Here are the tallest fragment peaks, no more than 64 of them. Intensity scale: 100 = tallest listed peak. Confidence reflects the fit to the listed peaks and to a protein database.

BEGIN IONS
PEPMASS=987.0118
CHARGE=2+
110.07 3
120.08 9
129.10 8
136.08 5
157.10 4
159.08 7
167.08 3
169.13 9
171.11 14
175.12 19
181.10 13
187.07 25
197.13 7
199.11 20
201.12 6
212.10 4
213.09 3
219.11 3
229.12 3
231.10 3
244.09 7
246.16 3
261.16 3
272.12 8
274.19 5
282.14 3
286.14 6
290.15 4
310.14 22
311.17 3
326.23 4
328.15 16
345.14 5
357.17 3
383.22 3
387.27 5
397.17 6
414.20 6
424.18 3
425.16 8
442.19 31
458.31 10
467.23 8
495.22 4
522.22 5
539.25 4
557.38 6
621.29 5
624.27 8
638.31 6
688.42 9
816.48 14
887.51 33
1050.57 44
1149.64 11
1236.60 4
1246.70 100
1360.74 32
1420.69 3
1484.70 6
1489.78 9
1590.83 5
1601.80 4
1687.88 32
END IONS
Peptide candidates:
#1 DAVPTENPVYAQMVALVR (confidence 0.99)
Formula: C87H141N23O27S
Theoretical neutral mass: 1972.0088 Da
Intensity explained: 79%
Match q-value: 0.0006
Protein match: Importin-5 (LOC118262844, A0A2H1V8C6)
Measured neutral mass: 1972.009 Da
Order not shown by the fragments: D1-A2
Matched peaks: 175.12 is y1 | 274.19 is y2 | 387.27 is y3 | 458.31 is y4 | 557.38 is y5 | 688.42 is y6 | 816.48 is y7 | 887.51 is y8 | 1050.57 is y9 | 1149.64 is y10 | 1246.70 is y11 | 1360.74 is y12 | 1489.78 is y13 | 1590.83 is y14 | 1687.88 is y15 | 187.07 is b2 | 286.14 is b3 | 159.08 is a2 | 169.13 is VP-CO internal | 171.11 is AV internal | 181.10 is PT-H2O internal | 197.13 is VP internal | 199.11 is PT internal | 212.10 is NP internal | 213.09 is TE-H2O internal | 231.10 is TE internal | 244.09 is EN internal | 310.14 is PTE-H2O internal | 311.17 is NPV internal | 328.15 is PTE internal | 345.14 is TEN internal | 442.19 is PTEN internal | 539.25 is PTENP internal | 638.31 is PTENPV internal | 136.08 is imm Y

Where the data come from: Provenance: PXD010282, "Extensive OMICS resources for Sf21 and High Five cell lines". The study's record names Spodoptera frugiperda and Trichoplusia ni. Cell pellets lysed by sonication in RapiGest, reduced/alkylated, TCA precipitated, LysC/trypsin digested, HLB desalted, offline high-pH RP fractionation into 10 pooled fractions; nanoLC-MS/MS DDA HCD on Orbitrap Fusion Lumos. Sample conditions: strain: Sf21; material: cells; extract: tryptic peptides, high pH reversed-phase prefractionated; method: MaxQuant Andromeda peak list, HCD FTMS. Digest: trypsin. Fragments with a clear isotope pattern were recalculated as singly charged ions.